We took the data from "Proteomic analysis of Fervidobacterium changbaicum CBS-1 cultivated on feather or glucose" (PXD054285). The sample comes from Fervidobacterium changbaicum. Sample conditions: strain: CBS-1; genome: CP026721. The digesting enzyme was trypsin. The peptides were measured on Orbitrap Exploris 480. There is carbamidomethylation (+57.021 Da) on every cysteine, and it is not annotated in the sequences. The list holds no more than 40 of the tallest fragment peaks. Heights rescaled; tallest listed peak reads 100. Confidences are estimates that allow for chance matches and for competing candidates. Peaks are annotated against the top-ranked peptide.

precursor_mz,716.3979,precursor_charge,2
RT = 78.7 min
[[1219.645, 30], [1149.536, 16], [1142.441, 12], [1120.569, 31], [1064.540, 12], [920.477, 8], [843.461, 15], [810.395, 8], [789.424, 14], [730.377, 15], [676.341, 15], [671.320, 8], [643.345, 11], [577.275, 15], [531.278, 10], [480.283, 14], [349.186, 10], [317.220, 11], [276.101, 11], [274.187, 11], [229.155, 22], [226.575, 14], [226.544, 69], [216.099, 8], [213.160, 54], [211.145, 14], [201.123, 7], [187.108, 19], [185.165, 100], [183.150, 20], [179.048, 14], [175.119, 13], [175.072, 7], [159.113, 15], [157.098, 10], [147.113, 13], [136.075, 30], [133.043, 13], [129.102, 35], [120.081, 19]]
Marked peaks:
  147.11 y1
  317.22 y3
  480.28 y4
  643.35 y5
  730.38 y6
  843.46 y7
  1120.57 y10
  1219.65 y11
  213.16 b2
  129.10 y1-H2O
  185.17 a2
  157.10 int VG
  201.12 int IS
  136.08 imm Y
Possible sequences: {"VIVGGYISYYGLK": "99%"}
PTMs: none
Theoretical neutral mass: 1430.7810 Da
Matched intensity: 49%
Cleavages seen: 8 of 12
Source protein: Maltose/maltodextrin transport system permease protein (CBS1_02380, A0ABX5QQJ9)
Position in protein: 298-310